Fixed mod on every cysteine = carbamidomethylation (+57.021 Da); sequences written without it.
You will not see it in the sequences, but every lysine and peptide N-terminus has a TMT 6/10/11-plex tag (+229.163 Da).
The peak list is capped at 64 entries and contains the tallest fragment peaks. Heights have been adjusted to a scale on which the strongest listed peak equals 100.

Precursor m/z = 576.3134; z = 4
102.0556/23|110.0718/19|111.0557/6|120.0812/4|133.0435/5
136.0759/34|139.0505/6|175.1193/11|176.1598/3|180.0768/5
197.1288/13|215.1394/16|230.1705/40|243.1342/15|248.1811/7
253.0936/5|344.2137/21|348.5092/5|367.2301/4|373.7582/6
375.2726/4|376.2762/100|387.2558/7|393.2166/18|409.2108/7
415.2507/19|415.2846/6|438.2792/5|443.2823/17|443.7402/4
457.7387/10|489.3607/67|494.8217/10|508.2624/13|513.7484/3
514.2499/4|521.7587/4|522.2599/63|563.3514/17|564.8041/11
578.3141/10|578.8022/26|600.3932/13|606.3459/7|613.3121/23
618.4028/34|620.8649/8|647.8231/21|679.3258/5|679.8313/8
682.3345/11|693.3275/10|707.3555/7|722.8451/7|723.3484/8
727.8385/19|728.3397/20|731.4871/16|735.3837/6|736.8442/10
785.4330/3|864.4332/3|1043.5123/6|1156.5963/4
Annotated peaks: y1 +K = 376.2762 | y2 +L = 489.3607 | y3 +E = 618.4028 | y4 +L = 731.4871 | b1 +H = 367.2301 | b4 +FRD = 785.4330 | b4^2 = 393.2166 | b5^2 +E = 457.7387 | b6 +E = 1043.5123 | b6^2 = 522.2599 | b6^3 = 348.5092 | b7 +L = 1156.5963 | b7^2 = 578.8022 | b8^2 +S(-h2o) = 613.3121 | b8^3 = 409.2108 | b9^2 +C = 693.3275 | b10^2 +S = 736.8442 | y3-H2O = 600.3932 | b6-NH3^2 = 513.7484 | b10-H2O^2 = 727.8385 | internal-EL-CO = 215.1394 | internal-EL = 243.1342 | Imm-E = 102.0556 | Imm-H = 110.0718 | Imm-F = 120.0812 | Imm-C(cam) = 133.0435 | intact tag = 230.1705 | b6-NH3^2+i = 514.2499 | b10-H2O^2+i = 728.3397
Best candidate: HFRDEELS(-h2o)CSVLELK
Estimated probability: 0.90
Molecular formula: C96[13C]8H166N24[15N]2O30S
Calculated mass: 2301.2193 Da
Share of listed intensity explained: 64%
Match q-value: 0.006
Neutral mass: 2301.224 Da
Order not shown by the fragments: F2-D4

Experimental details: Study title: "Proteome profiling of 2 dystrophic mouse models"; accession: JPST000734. The specimen is from Mus musculus. The sample: strain: C57BL/6 background; material: tibialis anterior muscle; health: mixed: healthy and Duchenne muscular dystrophy models; time: 16 weeks of age; multiplexed genotypes: wild type, mdx, mdx52 (3 mice each); fraction: IEF fraction 72. The protease here was trypsin. Instrument: Q Exactive (fragmentation by HCD).